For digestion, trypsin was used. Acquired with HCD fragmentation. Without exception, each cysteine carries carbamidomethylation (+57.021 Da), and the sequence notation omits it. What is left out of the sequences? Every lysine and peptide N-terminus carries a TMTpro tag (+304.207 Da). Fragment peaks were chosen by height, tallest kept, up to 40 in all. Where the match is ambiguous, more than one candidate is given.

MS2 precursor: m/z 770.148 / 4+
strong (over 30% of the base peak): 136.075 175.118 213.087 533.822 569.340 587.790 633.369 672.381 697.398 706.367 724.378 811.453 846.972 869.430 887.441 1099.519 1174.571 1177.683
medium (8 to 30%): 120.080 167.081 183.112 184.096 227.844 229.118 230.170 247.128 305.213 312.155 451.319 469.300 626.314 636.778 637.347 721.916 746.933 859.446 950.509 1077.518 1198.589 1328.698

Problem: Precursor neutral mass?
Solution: Neutral mass: 3076.563 Da; formula: (m/z − 1.00728) × 4.

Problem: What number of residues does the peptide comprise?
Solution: It contains 21 residues.

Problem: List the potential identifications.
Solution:
- EKAEAQQVEALPGPS[Phospho]LDQWHR (confident, 99%)

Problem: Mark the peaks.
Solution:
mz,ion
175.118,y1
305.213,intact tag
469.300,b3++
533.822,b4++
569.340,b5++
587.790,y10-H3PO4++
626.314,y4
633.369,b6++
636.778,y10++
697.398,b7++
746.933,b8++
811.453,b9++
846.972,b10++
1077.518,y9-H3PO4
1174.571,y10-H3PO4